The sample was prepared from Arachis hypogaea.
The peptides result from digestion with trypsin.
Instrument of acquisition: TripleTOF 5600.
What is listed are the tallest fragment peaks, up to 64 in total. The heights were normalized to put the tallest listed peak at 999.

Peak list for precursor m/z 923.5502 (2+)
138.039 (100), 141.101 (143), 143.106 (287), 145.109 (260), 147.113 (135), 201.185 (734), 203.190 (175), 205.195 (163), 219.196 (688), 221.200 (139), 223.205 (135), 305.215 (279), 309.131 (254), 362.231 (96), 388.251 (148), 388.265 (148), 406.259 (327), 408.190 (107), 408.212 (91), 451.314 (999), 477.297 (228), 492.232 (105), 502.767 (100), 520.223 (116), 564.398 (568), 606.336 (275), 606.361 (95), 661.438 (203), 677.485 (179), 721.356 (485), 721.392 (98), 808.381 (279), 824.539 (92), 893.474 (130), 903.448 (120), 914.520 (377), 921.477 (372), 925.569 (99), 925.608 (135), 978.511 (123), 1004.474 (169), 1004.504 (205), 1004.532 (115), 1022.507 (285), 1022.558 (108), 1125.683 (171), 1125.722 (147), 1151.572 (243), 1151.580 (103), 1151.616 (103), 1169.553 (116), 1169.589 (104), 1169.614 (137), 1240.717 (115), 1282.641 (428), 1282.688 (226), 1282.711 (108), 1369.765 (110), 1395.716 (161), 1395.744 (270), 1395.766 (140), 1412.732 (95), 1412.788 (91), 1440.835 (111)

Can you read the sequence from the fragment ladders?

With m/z 923.5502 and charge 2+, the precursor has a neutral mass of 1845.086 Da.

The y series goes from the C-terminus, and its starting value is water plus a proton (19.018):
y1 451.314: +432.296 = K(+304.21)
y2 564.398: +113.084 = L/I
y3 677.485: +113.087 = L/I
y4 824.539: +147.054 = F
y(n) 1125.722: +301.183 = a gap, not read here
y(n) 1440.835: +315.113 = a gap, perhaps E + W
Remainder from the last y ion to MH+: 405.26 = T with the terminal +304.21

We read the b series from the N-terminus, starting from a proton (1.007):
b1 406.259: +405.252 = T with the terminal +304.21
b2 477.297: +71.038 = A
b3 606.336: +129.039 = E
b4 721.356: +115.020 = D
b5 808.381: +87.025 = S
b6 921.477: +113.096 = L/I
b7 1022.507: +101.030 = T
b8 1169.589: +147.082 = F
b9 1282.688: +113.099 = L/I
b10 1395.766: +113.078 = L/I
What is left from the last b ion to MH+ less water: 432.32 = K(+304.21)

This spectrum was matched to (+304.21)-TAEDSLTFLLK(+304.21), which has a computed mass of 1845.071 Da. The masses do not tell L from I, so that choice is not read from the ladders.

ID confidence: secure
Matched peaks: 406.26 -> b1 | 451.31 -> y1 | 477.30 -> b2 | 564.40 -> y2 | 606.34 -> b3 | 677.49 -> y3 | 721.36 -> b4 | 808.38 -> b5 | 824.54 -> y4 | 914.52 -> p-H2O(2+) | 921.48 -> b6 | 925.61 -> y5 | 1004.53 -> b7-H2O | 1022.51 -> b7 | 1125.72 -> y7 | 1151.58 -> b8-H2O | 1169.59 -> b8 | 1240.72 -> y8 | 1282.69 -> b9 | 1369.77 -> y9 | 1395.77 -> b10 | 1440.84 -> y10